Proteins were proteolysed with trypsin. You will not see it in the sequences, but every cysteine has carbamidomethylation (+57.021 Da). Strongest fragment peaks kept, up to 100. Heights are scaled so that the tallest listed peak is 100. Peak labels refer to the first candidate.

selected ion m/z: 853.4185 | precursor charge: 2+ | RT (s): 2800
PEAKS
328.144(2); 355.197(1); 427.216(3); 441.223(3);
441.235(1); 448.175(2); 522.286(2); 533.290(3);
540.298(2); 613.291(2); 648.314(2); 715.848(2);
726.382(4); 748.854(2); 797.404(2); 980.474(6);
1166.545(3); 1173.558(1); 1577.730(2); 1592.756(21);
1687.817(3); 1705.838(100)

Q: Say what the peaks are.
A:
m/z 427.216: PETV internal
m/z 441.235: b4+
m/z 522.286: b5-H2O+
m/z 533.290: y4+
m/z 540.298: b5+
m/z 648.314: y5+
m/z 715.848: b12++
m/z 726.382: b6+
m/z 980.474: y8+
m/z 1166.545: y9+
m/z 1173.558: b10+
m/z 1592.756: y13+
m/z 1705.838: precursor+

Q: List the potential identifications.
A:
1) IPETVWNAFDKEEK, probability 99%